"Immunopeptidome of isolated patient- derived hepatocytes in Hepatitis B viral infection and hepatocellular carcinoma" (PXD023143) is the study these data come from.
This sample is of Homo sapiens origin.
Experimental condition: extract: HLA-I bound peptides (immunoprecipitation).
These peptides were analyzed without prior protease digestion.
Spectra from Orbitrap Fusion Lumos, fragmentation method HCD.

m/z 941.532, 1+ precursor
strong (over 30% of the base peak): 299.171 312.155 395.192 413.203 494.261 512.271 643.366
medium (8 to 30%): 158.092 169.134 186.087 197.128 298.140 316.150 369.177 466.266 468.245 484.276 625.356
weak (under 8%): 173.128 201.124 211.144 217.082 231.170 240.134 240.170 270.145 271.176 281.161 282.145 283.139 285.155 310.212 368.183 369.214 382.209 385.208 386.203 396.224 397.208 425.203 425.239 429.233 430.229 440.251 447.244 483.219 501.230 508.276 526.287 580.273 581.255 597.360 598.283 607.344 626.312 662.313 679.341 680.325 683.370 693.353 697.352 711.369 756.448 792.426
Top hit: NAIPVDTVL (confident, 99%)
Elemental formula: C42H72N10O14; Monoisotopic mass: 940.5229 Da; Bond coverage: 5 of 8; Source protein: F-box DNA helicase 1 (FBH1, Q8NFZ0); Position in protein: 970-978; Order not fixed by the main ion series: N1-A2, D6-T7, V8-L9
Peak labels:
312.155,internal PVD
413.203,internal PVDT
643.366,y6
299.171,b3
512.271,internal PVDTV
186.087,b2
298.140,internal VDT-H2O
625.356,y6-H2O
158.092,a2
316.150,internal VDT
231.170,y2
396.224,b4
756.448,y7
429.233,y4-H2O
425.239,internal IPVD
711.369,b7
792.426,b8-H2O
693.353,b7-H2O
683.370,a7
271.176,a3
447.244,y4
310.212,internal IPV